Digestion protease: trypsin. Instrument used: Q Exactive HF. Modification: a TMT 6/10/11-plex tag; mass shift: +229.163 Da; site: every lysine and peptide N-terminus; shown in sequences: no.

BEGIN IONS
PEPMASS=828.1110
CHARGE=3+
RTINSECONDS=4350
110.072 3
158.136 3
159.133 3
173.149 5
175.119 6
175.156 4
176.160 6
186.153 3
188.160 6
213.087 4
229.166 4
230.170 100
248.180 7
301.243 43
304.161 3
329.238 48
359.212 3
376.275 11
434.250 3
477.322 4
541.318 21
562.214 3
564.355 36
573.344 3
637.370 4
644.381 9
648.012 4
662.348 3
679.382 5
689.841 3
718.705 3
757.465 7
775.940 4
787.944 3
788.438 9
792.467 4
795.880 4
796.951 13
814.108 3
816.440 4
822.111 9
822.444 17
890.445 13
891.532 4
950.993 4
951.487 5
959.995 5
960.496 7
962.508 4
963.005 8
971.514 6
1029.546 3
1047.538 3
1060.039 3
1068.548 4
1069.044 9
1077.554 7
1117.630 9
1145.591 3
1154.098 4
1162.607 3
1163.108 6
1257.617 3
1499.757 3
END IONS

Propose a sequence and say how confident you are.
VPDFSDYRRPEVLDSTK
Probability correct: 0.99

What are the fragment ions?
213.087: internal-PD
230.170: whole tag
301.243: a1
329.238: b1
376.275: y1
477.322: y2
541.318: b3
562.214: internal-PDFSD
564.355: y3
637.370: y9^2+
648.012: y14^3+
679.382: y4
718.705: y16^3+
787.944: y11-H2O^2+
788.438: y11-NH3^2+
792.467: y5
796.951: y11^2+
822.111: prec-H2O^3+
822.444: prec-NH3^3+
890.445: b6
891.532: y6
950.993: b14-H2O^2+
951.487: b14-NH3^2+
959.995: b14^2+
960.496: b14^2+ 13C
962.508: y14-H2O^2+
963.005: y14-NH3^2+
971.514: y14^2+
1068.548: y16-H2O^2+
1069.044: y16-NH3^2+
1077.554: y16^2+
1117.630: y8